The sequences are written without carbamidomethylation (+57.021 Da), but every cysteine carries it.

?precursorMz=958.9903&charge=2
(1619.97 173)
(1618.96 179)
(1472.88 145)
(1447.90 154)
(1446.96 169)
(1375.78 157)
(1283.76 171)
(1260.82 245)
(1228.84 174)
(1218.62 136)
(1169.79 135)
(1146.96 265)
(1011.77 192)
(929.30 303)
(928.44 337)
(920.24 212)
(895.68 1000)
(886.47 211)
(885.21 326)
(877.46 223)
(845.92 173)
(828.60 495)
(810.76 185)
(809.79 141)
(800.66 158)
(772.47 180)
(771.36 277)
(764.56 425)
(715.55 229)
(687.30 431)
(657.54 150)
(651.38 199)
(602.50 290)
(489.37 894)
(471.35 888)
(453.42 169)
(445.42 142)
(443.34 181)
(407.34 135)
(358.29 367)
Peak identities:
445.42  y4
657.54  y6 +LV
1146.96  y10
1283.76  y11 +D(na)
1446.96  y12 +Y
1618.96  y14 +TA
845.92  y15(2+) +A
471.35  b5
771.36  b7 +YD(na)
1260.82  b11
1472.88  b13 +LV
453.42  b5-H2O
443.34  a5 or y8(2+)
772.47  b7 M+1
1447.90  y12 M+1
1619.97  y14 M+1
Proposed peptides:
- NLATAYDNFVELVANLK + a sodium ion in place of a proton (+21.982 Da) (site open) (0.90)
Source protein: Programmed cell death 6-interacting protein (PDCD6IP, Q8WUM4)
Location: 655-671

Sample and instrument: Source organism: Homo sapiens. Sample details: strain: MDA-MB-231; material: cells; extract: avidin pulldown of biotinylated proteins. Cleavage enzyme: trypsin. The data come from LTQ Orbitrap Velos. MS2 resolution: low (0.5 m/z tolerance).